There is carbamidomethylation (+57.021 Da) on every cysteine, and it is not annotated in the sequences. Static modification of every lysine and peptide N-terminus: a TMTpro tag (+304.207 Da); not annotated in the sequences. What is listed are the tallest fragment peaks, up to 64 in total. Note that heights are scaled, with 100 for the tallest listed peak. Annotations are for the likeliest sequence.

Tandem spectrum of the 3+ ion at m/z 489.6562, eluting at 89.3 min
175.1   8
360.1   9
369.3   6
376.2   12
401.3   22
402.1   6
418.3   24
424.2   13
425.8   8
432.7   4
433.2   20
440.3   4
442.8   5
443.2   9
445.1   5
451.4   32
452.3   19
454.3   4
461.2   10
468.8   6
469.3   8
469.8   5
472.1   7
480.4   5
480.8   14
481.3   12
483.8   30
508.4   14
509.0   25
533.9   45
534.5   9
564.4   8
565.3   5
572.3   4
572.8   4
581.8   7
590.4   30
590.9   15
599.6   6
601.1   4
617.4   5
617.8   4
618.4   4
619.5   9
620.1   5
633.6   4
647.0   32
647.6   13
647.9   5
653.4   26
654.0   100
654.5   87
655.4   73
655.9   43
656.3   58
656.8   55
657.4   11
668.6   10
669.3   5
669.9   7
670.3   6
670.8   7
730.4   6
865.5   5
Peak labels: y1 at 175.1 | y3 at 401.3 | y5 at 617.4 | y6 at 730.4 | b2^2 at 425.8 | b4^2 at 533.9 | b5^2 at 590.4 | b6^2 at 647.0 | precursor-H2O^3 at 483.8
Best match: KLSELLR
Match probability: 0.85
Formula: C54[13C]14H121N13[15N]4O17
Precursor error: -0.7 ppm
Matched intensity: 17%
Observed mass: 1465.947 Da

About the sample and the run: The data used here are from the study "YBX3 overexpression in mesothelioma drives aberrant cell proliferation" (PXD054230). Species sampled: Homo sapiens. Recorded for this sample: material: cultured cells; mixed conditions: mesothelioma patient-derived cell lines 7T, 8T, 13T and healthy primary control cells. Cleavage enzyme: trypsin. The measurements used Orbitrap Fusion Lumos as the mass spectrometer and CID for fragmentation. Fragments were measured at unit resolution, so match them within 0.5 m/z.